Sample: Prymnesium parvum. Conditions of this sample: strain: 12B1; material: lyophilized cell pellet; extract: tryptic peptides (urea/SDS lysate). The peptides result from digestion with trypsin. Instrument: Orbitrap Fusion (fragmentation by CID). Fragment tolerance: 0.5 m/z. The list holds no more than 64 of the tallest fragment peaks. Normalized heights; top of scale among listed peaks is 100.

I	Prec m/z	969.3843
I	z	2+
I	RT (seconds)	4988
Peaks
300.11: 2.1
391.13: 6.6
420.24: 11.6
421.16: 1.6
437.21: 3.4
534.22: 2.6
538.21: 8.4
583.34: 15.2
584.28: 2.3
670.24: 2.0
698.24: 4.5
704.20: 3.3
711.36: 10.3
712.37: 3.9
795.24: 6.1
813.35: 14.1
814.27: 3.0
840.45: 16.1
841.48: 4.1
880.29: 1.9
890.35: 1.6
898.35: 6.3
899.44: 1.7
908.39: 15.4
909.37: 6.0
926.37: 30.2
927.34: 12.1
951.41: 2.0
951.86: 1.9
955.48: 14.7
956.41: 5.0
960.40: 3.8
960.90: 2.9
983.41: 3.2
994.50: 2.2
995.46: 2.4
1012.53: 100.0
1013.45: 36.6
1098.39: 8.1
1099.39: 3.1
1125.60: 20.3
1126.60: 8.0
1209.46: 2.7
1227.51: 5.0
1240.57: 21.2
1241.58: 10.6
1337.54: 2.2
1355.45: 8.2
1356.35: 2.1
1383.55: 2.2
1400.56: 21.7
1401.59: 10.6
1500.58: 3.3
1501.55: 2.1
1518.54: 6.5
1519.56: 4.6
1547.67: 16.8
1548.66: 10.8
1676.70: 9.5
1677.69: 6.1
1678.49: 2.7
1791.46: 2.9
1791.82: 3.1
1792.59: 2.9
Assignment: TC(cam)EFC(cam)DIGDEQYC(cam)LK [0.99]
Modifications: carbamidomethylation on C2, carbamidomethylation on C5 and carbamidomethylation on C13
Molecular formula: C80H120N20O30S3
Calculated monoisotopic mass: 1936.7641 Da
Precursor error: -5.2 ppm
Share of listed intensity explained: 93%
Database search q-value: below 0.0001
From protein: Enoyl reductase (ER) domain-containing protein (AB1Y20_020016, A0AB34JWU6)
Neutral mass: 1936.754 Da
Ions assigned: b3 at 391.13, y3 at 420.24, y3 13C at 421.16, b4 at 538.21, y4 at 583.34, y4 13C at 584.28, a5 at 670.24, b5 at 698.24, y5 at 711.36, y5 13C at 712.37, b6-H2O at 795.24, b6 at 813.35, b6 13C at 814.27, y6 at 840.45, y6 13C at 841.48, a7 at 898.35, b7-H2O at 908.39, b7 at 926.37, b7 13C at 927.34, y7 at 955.48, y7 13C at 956.41, p-H2O++ at 960.40, b8 at 983.41, y8-H2O at 994.50, y8-NH3 at 995.46, y8 at 1012.53, y8 13C at 1013.45, b9 at 1098.39, b9 13C at 1099.39, y9 at 1125.60, y9 13C at 1126.60, b10-H2O at 1209.46, b10 at 1227.51, y10 at 1240.57, y10 13C at 1241.58, b11-H2O at 1337.54, b11 at 1355.45, b11 13C at 1356.35, y11-NH3 at 1383.55, y11 at 1400.56, y11 13C at 1401.59, b12-H2O at 1500.58, b12 at 1518.54, b12 13C at 1519.56, y12 at 1547.67, y12 13C at 1548.66, y13 at 1676.70, y13 13C at 1677.69, b14 at 1791.82